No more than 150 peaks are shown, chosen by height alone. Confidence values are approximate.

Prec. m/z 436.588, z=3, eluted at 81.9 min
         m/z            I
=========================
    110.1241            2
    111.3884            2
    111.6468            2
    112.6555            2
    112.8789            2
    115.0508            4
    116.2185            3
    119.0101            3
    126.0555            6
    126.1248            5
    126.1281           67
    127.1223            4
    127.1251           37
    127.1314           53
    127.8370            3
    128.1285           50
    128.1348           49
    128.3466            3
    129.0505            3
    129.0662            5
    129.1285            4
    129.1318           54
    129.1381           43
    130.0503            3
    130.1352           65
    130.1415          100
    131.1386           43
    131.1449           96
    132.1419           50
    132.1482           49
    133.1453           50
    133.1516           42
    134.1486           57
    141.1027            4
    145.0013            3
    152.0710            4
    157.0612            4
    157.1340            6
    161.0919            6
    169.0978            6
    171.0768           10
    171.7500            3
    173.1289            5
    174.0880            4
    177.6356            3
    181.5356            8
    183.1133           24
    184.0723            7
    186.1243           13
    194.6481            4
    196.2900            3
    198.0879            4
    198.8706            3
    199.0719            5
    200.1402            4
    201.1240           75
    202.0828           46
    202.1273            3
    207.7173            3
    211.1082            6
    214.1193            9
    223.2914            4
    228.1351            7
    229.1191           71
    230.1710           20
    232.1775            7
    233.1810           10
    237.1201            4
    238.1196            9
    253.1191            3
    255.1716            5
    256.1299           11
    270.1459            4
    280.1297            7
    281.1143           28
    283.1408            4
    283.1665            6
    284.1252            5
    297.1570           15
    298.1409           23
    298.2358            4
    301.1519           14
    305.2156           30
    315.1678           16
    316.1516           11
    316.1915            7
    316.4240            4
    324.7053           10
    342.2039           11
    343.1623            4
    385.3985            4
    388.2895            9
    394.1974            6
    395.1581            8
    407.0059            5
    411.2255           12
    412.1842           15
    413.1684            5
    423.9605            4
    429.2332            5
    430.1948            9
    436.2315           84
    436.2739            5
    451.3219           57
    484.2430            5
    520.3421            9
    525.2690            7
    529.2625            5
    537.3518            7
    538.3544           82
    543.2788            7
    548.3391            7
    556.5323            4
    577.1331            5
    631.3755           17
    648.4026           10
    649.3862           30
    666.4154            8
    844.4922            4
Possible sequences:
#1 LDLSNVQSK(+304.21) - near certain, 99%
Elemental formula: C50[13C]7H99N13[15N]2O19; Calculated mass: 1306.7417 Da; Share of listed intensity explained: 76%; Cleavages seen: 7 of 8; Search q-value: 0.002; Neutral mass: 1306.742 Da; Order not shown by the fragments: L1-D2
Peak assignments: 130.1415: reporter ion; 131.1449: reporter ion; 538.3544: y2; 201.1240: a2; 229.1191: b2; 126.1281: reporter ion; 130.1352: reporter ion; 451.3219: y1; 134.1486: reporter ion; 129.1318: reporter ion; 127.1314: reporter ion; 128.1285: reporter ion; 133.1453: reporter ion; 132.1419: reporter ion; 132.1482: reporter ion; 128.1348: reporter ion; 202.0828: SN internal; 129.1381: reporter ion; 131.1386: reporter ion; 133.1516: reporter ion; 127.1251: reporter ion; 305.2156: tag ion; 649.3862: y3-NH3; 298.1409: DLS-H2O internal; 315.1678: LSN internal; 297.1570: LSN-H2O internal; 301.1519: SNV internal; 186.1243: NV-CO internal; 411.2255: b4-H2O; 316.1516: DLS internal; 342.2039: b3; 648.4026: y3-H2O; 324.7053: y3-H2O^2; 520.3421: y2-H2O; 214.1193: NV internal; 430.1948: DLSN internal; 666.4154: y3; 228.1351: VQ internal; 525.2690: b5-H2O; 184.0723: SN-H2O internal; 543.2788: b5; 211.1082: b2-H2O; 126.1248: reporter ion; 429.2332: b4; 129.1285: reporter ion; 200.1402: VQ-CO internal; 174.0880: SN-CO internal; 283.1408: SNV-H2O internal; 127.1223: reporter ion; 202.1273: a2+i

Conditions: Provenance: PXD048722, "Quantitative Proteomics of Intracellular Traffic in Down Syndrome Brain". The sample originates from Mus musculus. Conditions of this sample: strain: Ts65Dn x B6C3F1 offspring; material: cerebral cortex synaptic fraction; extract: Triton-insoluble synaptic fraction. Protease used: trypsin. The experiment used Orbitrap Fusion as its mass spectrometer.